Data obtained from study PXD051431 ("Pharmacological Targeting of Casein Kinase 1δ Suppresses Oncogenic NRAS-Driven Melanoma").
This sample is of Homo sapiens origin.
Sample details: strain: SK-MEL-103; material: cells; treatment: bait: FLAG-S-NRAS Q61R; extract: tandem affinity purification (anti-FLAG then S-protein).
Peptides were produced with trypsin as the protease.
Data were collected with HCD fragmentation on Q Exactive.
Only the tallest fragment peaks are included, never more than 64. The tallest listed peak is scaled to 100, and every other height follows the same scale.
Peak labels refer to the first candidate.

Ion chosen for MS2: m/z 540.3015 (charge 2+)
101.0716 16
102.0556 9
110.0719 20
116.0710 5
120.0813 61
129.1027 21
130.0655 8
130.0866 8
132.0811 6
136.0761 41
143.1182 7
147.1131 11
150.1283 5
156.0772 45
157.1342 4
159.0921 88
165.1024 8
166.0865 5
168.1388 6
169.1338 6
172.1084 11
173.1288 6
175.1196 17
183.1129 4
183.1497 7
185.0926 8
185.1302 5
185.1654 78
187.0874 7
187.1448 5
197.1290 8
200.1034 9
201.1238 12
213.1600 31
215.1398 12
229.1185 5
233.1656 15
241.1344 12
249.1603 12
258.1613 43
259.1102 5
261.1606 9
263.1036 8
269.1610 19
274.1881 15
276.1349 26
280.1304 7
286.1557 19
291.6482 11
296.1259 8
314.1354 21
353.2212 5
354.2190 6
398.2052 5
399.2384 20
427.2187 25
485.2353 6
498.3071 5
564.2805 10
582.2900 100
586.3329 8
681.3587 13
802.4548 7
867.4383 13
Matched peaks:
* 102.0556 = imm(E)
* 110.0719 = imm(H)
* 156.0772 = y1
* 159.0921 = imm(W)
* 169.1338 = int. VP-CO
* 185.0926 = int. PS
* 185.1654 = a2
* 197.1290 = int. VP
* 213.1600 = b2
* 258.1613 = int. VW-CO
* 269.1610 = y2
* 286.1557 = int. VW
* 291.6482 = y5++
* 296.1259 = int. PSE-H2O
* 314.1354 = int. PSE
* 398.2052 = y3
* 399.2384 = b3
* 427.2187 = int. PSEL
* 485.2353 = y4
* 498.3071 = b4
* 564.2805 = y5-H2O
* 582.2900 = y5
* 681.3587 = y6
* 867.4383 = y7
Putative IDs:
1. LVWVPSELH, 99%
Monoisotopic mass: 1078.5811 Da
Intensity explained: 58%
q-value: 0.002
From protein: Myosin-14 (MYH14, Q7Z406)
Protein's organism: Homo sapiens
Measured neutral mass: 1078.588 Da
Residues whose order the peaks leave open: L1-V2